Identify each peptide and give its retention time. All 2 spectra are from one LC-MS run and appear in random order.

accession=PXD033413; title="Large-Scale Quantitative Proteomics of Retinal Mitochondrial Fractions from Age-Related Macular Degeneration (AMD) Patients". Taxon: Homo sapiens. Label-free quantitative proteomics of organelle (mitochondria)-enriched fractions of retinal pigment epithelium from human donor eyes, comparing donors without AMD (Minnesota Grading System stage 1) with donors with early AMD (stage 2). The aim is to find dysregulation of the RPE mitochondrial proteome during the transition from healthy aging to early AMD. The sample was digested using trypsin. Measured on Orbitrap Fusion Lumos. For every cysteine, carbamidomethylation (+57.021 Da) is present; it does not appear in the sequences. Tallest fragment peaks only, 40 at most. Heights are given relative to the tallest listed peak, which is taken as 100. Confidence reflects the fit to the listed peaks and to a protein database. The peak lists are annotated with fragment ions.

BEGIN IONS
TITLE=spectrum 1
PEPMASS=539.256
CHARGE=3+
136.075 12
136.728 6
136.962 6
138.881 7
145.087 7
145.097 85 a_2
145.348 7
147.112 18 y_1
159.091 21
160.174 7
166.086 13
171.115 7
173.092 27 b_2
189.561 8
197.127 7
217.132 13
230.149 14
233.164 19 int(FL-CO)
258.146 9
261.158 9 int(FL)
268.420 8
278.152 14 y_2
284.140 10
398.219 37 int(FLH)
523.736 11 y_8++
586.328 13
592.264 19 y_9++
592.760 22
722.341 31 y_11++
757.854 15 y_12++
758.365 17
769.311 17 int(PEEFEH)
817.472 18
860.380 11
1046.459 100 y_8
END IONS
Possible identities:
1. TAFLHPEEFEHMK, probability 0.99
Recorded at 96.6 min

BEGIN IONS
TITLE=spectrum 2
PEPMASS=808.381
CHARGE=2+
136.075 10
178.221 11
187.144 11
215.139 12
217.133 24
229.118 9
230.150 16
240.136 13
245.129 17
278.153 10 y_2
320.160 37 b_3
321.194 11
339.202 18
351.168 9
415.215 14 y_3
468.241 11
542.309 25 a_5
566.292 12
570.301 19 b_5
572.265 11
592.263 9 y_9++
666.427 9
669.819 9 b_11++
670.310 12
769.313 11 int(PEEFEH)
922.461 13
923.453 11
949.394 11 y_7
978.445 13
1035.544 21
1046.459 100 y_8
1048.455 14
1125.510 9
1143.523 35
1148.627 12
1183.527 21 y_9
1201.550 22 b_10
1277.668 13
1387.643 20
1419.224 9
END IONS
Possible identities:
1. TAFLHPEEFEHMK, probability 0.99
Recorded at 96.7 min